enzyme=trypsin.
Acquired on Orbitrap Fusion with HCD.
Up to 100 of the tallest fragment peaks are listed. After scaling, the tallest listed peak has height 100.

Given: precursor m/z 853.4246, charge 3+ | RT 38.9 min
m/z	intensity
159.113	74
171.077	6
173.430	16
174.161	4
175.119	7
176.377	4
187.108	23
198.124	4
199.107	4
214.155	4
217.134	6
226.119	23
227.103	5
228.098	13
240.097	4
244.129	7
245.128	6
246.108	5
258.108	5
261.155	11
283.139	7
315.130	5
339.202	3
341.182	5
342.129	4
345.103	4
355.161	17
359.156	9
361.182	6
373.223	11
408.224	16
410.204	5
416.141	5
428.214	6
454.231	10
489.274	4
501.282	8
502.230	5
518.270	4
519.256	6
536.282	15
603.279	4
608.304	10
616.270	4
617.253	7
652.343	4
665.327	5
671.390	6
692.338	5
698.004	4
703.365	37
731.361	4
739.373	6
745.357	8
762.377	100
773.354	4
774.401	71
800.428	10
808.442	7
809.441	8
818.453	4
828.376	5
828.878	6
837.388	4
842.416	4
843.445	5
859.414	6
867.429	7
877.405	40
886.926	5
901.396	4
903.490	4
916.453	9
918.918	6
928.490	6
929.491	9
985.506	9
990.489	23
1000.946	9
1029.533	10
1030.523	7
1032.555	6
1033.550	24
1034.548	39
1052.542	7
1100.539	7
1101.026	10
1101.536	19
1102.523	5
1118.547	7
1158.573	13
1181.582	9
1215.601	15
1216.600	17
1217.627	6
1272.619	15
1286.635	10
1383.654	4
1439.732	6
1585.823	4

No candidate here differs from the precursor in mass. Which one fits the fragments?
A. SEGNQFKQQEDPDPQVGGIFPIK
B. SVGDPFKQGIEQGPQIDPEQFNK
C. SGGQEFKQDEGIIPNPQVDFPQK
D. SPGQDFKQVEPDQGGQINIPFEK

It's B: SVGDPFKQGIEQGPQIDPEQFNK. b and y ions matched to peaks: 0 for A, 19 for B, 0 for C and 0 for D.

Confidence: 99%
Peak annotations: 261.16 (y2), 408.22 (y3), 536.28 (y4), 665.33 (y5), 762.38 (y6), 877.41 (y7), 990.49 (y8), 1118.55 (y9), 1215.60 (y10), 608.30 (y10++), 1272.62 (y11), 187.11 (b2), 244.13 (b3), 359.16 (b4), 603.28 (b6), 916.45 (b9), 1029.53 (b10), 1158.57 (b11), 1286.64 (b12), 518.27 (y4-H2O), 519.26 (y4-NH3), 745.36 (y6-NH3), 1383.65 (y12-NH3), 226.12 (b3-H2O), 159.11 (a2), 199.11 (internal PE-CO), 217.13 (internal PF-CO), 227.10 (internal PE), 240.10 (internal EQ-H2O), 245.13 (internal PF), 258.11 (internal EQ), 283.14 (internal QGP), 315.13 (internal EQG), 339.20 (internal PQI), 342.13 (internal DPE), 355.16 (internal PEQ), 373.22 (internal PFK), 428.21 (internal QGIE), 454.23 (internal PQID), 501.28 (internal PFKQ), 502.23 (internal PEQF), 616.27 (internal PEQFN), 671.39 (internal PFKQGI), 1216.60 (y10 iso1)